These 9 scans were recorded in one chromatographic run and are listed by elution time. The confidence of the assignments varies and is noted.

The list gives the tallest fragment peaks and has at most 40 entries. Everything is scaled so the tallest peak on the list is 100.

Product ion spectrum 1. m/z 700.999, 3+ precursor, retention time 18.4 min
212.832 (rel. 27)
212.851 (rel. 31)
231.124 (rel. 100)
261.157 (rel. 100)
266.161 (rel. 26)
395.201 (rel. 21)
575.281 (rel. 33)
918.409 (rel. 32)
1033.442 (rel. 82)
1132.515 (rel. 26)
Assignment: KHEGSSGASKVDDIDQADGGK
Chance of being right: 90%
Theoretical neutral mass: 2099.9720 Da
Ions assigned: 261.157 -> y3, 266.161 -> b2, 395.201 -> b3, 575.281 -> y6, 918.409 -> y9, 1033.442 -> y10, 1132.515 -> y11

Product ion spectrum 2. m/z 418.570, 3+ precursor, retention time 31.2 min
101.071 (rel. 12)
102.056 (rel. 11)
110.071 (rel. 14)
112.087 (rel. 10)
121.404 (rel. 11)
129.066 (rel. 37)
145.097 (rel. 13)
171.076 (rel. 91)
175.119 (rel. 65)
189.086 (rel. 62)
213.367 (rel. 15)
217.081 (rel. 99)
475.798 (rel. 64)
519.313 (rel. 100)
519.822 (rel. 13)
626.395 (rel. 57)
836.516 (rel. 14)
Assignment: TDSPARPGLIAR
Chance of being right: 90%
Theoretical neutral mass: 1252.6888 Da
Ions assigned: 112.087 -> immonium R-NH3, 175.119 -> y1, 189.086 -> a2, 217.081 -> b2, 475.798 -> y9(2+), 519.313 -> y10(2+), 626.395 -> y6, 836.516 -> y8-NH3

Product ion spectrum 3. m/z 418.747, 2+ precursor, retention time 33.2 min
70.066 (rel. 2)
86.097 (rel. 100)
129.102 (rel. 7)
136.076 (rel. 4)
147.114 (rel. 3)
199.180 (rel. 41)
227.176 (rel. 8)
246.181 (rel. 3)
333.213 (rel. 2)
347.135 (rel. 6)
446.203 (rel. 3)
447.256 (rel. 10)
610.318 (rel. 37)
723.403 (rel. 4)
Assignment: ILYGGSVK
Chance of being right: 99%
Theoretical neutral mass: 835.4804 Da
Ions assigned: 86.097 -> immonium L/I, 129.102 -> y1-H2O, 136.076 -> immonium Y, 147.114 -> y1, 199.180 -> a2, 227.176 -> b2, 246.181 -> y2, 333.213 -> y3, 447.256 -> b4, 610.318 -> y6, 723.403 -> y7

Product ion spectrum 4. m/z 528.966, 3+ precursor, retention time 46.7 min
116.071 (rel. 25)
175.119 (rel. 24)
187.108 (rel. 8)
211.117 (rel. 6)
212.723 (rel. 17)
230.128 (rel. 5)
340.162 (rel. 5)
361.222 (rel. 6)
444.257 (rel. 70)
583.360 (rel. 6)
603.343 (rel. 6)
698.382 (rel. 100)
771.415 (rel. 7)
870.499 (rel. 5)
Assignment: ARELLDQRIESVR
Chance of being right: 90%
Theoretical neutral mass: 1583.8744 Da
Ions assigned: 175.119 -> y1, 187.108 -> internal SV, 211.117 -> b2-NH3, 340.162 -> b3-NH3, 361.222 -> y3, 444.257 -> y7(2+), 583.360 -> b5, 603.343 -> y5, 698.382 -> b6

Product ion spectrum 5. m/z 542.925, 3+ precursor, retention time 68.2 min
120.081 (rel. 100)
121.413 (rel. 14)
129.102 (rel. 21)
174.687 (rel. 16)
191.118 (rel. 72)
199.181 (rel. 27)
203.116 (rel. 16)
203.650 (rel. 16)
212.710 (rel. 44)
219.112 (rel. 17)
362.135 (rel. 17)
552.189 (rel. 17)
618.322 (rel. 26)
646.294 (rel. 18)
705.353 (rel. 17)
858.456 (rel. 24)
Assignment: TGDYDLVSASGDASLR
Chance of being right: 60%
Ions assigned: 552.189 -> b5, 618.322 -> y6, 705.353 -> y7

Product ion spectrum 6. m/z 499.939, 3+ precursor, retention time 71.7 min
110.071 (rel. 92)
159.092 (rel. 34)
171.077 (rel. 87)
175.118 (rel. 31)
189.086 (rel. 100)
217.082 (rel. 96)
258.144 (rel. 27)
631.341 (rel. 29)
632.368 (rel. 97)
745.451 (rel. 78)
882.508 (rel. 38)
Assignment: TDASVAAHLSSLGLR
Chance of being right: 90%
Theoretical neutral mass: 1496.7947 Da
Ions assigned: 110.071 -> immonium H, 175.118 -> y1, 189.086 -> a2, 217.082 -> b2, 258.144 -> internal ASV, 632.368 -> y6, 745.451 -> y7, 882.508 -> y8

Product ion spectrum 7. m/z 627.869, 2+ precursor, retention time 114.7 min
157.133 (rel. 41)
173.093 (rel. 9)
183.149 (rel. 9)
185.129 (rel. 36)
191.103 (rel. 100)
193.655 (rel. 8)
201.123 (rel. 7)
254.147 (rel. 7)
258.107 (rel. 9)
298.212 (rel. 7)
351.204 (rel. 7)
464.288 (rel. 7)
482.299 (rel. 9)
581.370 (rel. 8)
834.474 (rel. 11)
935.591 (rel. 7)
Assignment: ALLGEPIGTLVTA
Chance of being right: 90%
Theoretical neutral mass: 1253.7231 Da
Ions assigned: 157.133 -> a2, 173.093 -> y2-H2O, 185.129 -> b2, 191.103 -> y2, 201.123 -> internal VT, 298.212 -> b3, 482.299 -> internal PIGTL, 581.370 -> internal PIGTLV, 834.474 -> b9-H2O

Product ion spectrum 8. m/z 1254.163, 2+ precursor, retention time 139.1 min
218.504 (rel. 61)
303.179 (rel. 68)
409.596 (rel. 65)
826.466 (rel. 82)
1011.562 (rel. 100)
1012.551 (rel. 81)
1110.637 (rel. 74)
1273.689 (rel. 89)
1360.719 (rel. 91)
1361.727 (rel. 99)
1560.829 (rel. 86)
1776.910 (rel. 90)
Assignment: GVFTNIVSETVSYVNAPLLAEQR
Chance of being right: 90%
Theoretical neutral mass: 2506.3068 Da
Ions assigned: 303.179 -> y2, 826.466 -> y7, 1011.562 -> y9, 1110.637 -> y10, 1273.689 -> y11, 1360.719 -> y12, 1361.727 -> y12 13C, 1560.829 -> y14, 1776.910 -> y16

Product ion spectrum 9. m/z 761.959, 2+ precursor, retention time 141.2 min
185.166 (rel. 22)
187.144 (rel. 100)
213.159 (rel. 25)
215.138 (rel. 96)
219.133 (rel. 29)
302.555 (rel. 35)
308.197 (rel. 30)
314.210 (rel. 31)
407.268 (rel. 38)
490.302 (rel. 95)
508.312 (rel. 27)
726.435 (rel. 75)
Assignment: VLTIAADLPPLVTLS
Chance of being right: 90%
Theoretical neutral mass: 1521.9018 Da
Ions assigned: 185.166 -> a2, 213.159 -> b2, 219.133 -> y2, 308.197 -> internal LPP, 314.210 -> b3, 407.268 -> internal PPLV, 508.312 -> internal PPLVT, 726.435 -> y7

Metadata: organism=Microbacterium sp. Peptides were produced with trypsin as the protease. Analysis was carried out on Q Exactive HF.